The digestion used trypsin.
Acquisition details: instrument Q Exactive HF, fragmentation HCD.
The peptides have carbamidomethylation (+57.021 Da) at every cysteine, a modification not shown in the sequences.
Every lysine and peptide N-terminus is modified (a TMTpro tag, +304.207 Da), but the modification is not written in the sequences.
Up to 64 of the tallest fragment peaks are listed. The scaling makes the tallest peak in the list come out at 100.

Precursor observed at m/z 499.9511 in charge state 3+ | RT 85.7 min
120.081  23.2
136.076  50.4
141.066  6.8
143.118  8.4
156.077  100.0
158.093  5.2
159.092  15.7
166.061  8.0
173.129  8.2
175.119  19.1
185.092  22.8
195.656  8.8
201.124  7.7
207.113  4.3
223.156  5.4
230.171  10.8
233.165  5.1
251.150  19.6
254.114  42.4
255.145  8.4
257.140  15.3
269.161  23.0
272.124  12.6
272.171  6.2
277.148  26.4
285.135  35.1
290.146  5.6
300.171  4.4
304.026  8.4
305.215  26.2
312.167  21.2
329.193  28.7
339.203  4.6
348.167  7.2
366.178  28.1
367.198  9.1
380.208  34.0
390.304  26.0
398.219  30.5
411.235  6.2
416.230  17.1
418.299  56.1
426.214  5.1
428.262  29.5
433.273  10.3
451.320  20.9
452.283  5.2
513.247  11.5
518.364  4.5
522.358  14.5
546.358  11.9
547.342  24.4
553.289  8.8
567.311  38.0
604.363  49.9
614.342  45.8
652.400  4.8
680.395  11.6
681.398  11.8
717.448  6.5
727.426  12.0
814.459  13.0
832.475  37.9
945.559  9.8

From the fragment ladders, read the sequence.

The 3+ precursor ion, m/z 499.9511, has neutral mass 1496.831 Da.

Reading the y ions from the C-terminus, with water plus a proton (19.018) as the start:
y1 156.077: +137.059 = H
y2 269.161: +113.084 = L/I
y3 416.230: +147.069 = F
y4 553.289: +137.059 = H
Mass difference, last y ion to MH+: 944.55 = a stretch that the mass alone does not identify

b ions, from the N-terminus, starting at a proton (1.007):
b1 418.299: +417.292 = L/I with the terminal +304.21
b2 547.342: +129.043 = E
b3 604.363: +57.021 = G
b4 717.448: +113.085 = L/I
b5 832.475: +115.027 = D
b6 945.559: +113.084 = L/I

The match is the peptide IEGLDIHFIH. Its calculated mass is 1496.831 Da. Caveat: nothing in these steps tells L from I.

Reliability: 99%
Fragment ions: {"imm(F)": 120.081, "y1+": 156.077, "y2-H2O+": 251.150, "y2+": 269.161, "y4++": 277.148, "intact tag": 305.215, "int. DIH": 366.178, "a1+": 390.304, "y3-H2O+": 398.219, "y3+": 416.230, "b1+": 418.299, "int. DIHF": 513.247, "b2+": 547.342, "y4+": 553.289, "b3+": 604.363, "b4+": 717.448, "b5-H2O+": 814.459, "b5+": 832.475, "b6+": 945.559}